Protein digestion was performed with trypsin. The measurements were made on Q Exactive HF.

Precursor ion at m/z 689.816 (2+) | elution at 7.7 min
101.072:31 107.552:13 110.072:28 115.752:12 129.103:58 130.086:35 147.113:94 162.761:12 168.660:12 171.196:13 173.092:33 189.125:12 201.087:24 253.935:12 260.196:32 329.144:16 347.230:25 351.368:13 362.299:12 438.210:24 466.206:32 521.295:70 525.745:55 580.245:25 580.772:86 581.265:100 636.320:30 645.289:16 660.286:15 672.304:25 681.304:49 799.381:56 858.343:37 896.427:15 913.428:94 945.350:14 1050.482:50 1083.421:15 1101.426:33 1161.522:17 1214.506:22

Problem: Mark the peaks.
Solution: y1 (147.113) | y2 (260.196) | y3 (347.230) | y5 (521.295) | y6 (636.320) | y7 (799.381) | y8 (913.428) | y9 (1050.482) | y9^2+ (525.745) | b2 (201.087) | b3 (329.144) | b4 (466.206) | b5 (580.245) | b7 (858.343) | y1-H2O (129.103) | y1-NH3 (130.086) | y10-NH3 (1161.522) | y10-H2O^2+ (580.772) | y10-NH3^2+ (581.265) | y11-H2O^2+ (645.289) | b10-H2O (1101.426) | b11-H2O (1214.506) | a2 (173.092) | a4 (438.210) | precursor-NH3^2+ (681.304) | imm. Q (101.072) | imm. H (110.072)

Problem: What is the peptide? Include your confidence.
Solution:
- AEQHNYDSSSIK (prob. 0.99)

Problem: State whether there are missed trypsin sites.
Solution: No site was missed.